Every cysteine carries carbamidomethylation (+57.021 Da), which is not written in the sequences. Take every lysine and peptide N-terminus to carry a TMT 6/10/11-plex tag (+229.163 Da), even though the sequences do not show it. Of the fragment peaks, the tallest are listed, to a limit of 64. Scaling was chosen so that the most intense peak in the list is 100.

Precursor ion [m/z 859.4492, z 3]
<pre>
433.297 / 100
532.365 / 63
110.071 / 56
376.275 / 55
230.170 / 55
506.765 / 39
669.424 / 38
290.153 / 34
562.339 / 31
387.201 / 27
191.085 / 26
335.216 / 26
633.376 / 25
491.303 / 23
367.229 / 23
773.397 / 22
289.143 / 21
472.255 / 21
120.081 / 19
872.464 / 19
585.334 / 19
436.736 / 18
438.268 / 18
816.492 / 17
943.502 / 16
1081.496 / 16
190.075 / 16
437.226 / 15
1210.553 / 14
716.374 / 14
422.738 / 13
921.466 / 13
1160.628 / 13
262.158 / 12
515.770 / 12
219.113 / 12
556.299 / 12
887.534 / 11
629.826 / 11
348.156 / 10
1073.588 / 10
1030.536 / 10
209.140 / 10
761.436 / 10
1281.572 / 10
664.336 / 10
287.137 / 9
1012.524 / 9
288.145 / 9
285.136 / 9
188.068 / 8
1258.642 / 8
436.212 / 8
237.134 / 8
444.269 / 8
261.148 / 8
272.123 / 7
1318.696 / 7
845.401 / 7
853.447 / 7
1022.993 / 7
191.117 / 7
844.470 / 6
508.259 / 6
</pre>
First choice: HAFMGVASVESASGEAFHVGK - high, 99%
Modifications: only the fixed ones; Monoisotopic mass: 2575.3259 Da; Matched intensity: 72%; Protein match: Alpha-2-HS-glycoprotein (AHSG, A0A8C0P2U0); Order not fixed by the main ion series: V9-E10, S11-A12, G14-E15
Labelled peaks: 433.297 -> y2 | 532.365 -> y3 | 110.071 -> H immonium | 376.275 -> y1 | 230.170 -> tag ion | 506.765 -> b8-18(2+) | 669.424 -> y4 | 387.201 -> b5(2+) | 335.216 -> y4(2+) | 367.229 -> b1 | 773.397 -> b5 | 472.255 -> b7(2+) | 120.081 -> F immonium | 872.464 -> b6 | 585.334 -> b3 | 436.736 -> b6(2+) | 438.268 -> b2 | 816.492 -> y5 | 943.502 -> b7 | 716.374 -> b4 | 1160.628 -> y9 | 515.770 -> b8(2+) | 219.113 -> int. AF | 556.299 -> b9-18(2+) | 887.534 -> y6 | 629.826 -> b10(2+) | 348.156 -> int. EAF | 1073.588 -> y8 | 1030.536 -> b8 | 209.140 -> int. HV-28 | 664.336 -> b11-18(2+) | 1012.524 -> b8-18 | 285.136 -> int. FH | 1258.642 -> b10 | 237.134 -> int. HV | 444.269 -> y6(2+) | 1318.696 -> y11 | 845.401 -> b15(2+) | 853.447 -> prec-18(3+) | 1022.993 -> b18(2+) | 191.117 -> int. AF-28 | 844.470 -> a6

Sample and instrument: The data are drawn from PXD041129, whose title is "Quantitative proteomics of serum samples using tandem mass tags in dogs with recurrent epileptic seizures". organism=Canis lupus. Digestion protease: trypsin. Measurements were performed with Q Exactive as the instrument.